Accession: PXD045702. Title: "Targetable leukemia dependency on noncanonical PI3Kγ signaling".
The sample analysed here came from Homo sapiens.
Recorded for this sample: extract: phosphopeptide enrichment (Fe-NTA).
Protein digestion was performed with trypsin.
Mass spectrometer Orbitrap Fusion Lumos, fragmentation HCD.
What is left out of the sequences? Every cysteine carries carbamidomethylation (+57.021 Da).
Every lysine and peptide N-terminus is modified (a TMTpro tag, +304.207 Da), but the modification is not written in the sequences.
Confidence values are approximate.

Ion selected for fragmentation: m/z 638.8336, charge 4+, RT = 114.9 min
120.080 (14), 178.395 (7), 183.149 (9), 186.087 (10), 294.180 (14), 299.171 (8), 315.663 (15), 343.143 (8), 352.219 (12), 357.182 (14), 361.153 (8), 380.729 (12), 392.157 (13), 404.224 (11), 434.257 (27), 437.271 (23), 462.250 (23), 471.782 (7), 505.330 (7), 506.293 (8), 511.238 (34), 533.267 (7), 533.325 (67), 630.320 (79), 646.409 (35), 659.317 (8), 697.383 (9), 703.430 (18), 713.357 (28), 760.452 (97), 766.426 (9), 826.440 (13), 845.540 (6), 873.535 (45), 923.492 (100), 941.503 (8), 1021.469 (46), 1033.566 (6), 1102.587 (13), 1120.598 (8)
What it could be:
1. EVIGGLCSLANIPLT[Phospho]PETQR 99%
Modified residues: phosphorylation on T15 | Chemical formula: C101[13C]7H184N27[15N]2O37PS | Theoretical neutral mass: 2551.3042 Da | Error: +0.4 ppm | Share of listed intensity explained: 84% | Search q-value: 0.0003 | Precursor neutral mass: 2551.305 Da | Residues whose order the peaks leave open: L9-I12, P13-T15, T18-R20
Fragment assignments:
120.080 14 n/a
178.395 7 n/a
183.149 9 n/a
186.087 10 AN internal
294.180 14 n/a
299.171 8 LAN internal
315.663 15 y5(2+)
343.143 8 LCS-18 internal
352.219 12 n/a
357.182 14 y6-98(2+)
361.153 8 LCS internal
380.729 12 n/a
392.157 13 PLT[Phospho] internal
404.224 11 y3
434.257 27 b1
437.271 23 n/a
462.250 23 y8-98(2+)
471.782 7 n/a
505.330 7 a2
506.293 8 n/a
511.238 34 y8(2+)
533.267 7 y4
533.325 67 b2
630.320 79 y5
646.409 35 b3
659.317 8 n/a
697.383 9 n/a
703.430 18 b4
713.357 28 y6-98
760.452 97 b5
766.426 9 n/a
826.440 13 y7-98
845.540 6 a6
873.535 45 b6
923.492 100 y8-98
941.503 8 n/a
1021.469 46 y8
1033.566 6 b7
1102.587 13 b8-18
1120.598 8 b8